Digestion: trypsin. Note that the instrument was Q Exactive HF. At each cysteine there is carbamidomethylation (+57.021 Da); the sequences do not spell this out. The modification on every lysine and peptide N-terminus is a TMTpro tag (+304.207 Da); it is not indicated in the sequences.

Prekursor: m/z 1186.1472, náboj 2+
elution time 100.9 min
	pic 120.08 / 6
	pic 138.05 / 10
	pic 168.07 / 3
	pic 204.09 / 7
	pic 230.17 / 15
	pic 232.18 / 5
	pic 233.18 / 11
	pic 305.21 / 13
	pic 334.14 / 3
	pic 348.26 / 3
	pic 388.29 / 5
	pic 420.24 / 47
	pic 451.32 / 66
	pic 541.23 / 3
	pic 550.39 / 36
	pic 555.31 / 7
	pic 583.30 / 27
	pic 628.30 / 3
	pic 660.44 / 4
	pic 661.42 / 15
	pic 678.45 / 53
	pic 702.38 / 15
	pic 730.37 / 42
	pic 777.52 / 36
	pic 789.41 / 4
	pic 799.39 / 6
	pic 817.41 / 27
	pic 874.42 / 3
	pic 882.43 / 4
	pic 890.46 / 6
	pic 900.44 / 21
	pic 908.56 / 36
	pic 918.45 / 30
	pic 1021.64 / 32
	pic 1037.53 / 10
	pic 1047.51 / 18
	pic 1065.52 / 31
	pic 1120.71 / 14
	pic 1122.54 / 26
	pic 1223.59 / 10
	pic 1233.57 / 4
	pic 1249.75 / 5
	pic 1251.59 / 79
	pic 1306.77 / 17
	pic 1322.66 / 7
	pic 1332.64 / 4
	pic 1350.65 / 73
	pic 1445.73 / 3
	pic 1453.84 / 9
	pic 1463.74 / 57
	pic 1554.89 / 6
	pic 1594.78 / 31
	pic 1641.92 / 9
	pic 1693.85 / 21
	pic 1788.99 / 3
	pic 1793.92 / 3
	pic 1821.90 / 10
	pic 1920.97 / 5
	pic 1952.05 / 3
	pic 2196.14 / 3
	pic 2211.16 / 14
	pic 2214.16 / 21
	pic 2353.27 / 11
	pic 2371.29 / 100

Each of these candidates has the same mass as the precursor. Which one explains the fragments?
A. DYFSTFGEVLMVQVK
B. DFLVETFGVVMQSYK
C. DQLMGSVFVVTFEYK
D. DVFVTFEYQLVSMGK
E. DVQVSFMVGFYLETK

It is A, DYFSTFGEVLMVQVK.

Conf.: confident
What each peak is:
mz,ion
120.08,immonium F
305.21,tag ion
334.14,int FGE
420.24,b1+
451.32,y1+
550.39,y2+
555.31,a2+
583.30,b2+
660.44,y3-H2O+
661.42,y3-NH3+
678.45,y3+
702.38,a3+
730.37,b3+
777.52,y4+
789.41,a4+
799.39,b4-H2O+
817.41,b4+
890.46,a5+
900.44,b5-H2O+
908.56,y5+
918.45,b5+
1021.64,y6+
1037.53,a6+
1047.51,b6-H2O+
1065.52,b6+
1120.71,y7+
1122.54,b7+
1223.59,a8+
1233.57,b8-H2O+
1249.75,y8+
1251.59,b8+
1306.77,y9+
1322.66,a9+
1332.64,b9-H2O+
1350.65,b9+
1445.73,b10-H2O+
1453.84,y10+
1463.74,b10+
1554.89,y11+
1594.78,b11+
1641.92,y12+
1693.85,b12+
1788.99,y13+
1793.92,a13+
1821.90,b13+
1920.97,b14+
1952.05,y14+
2371.29,p+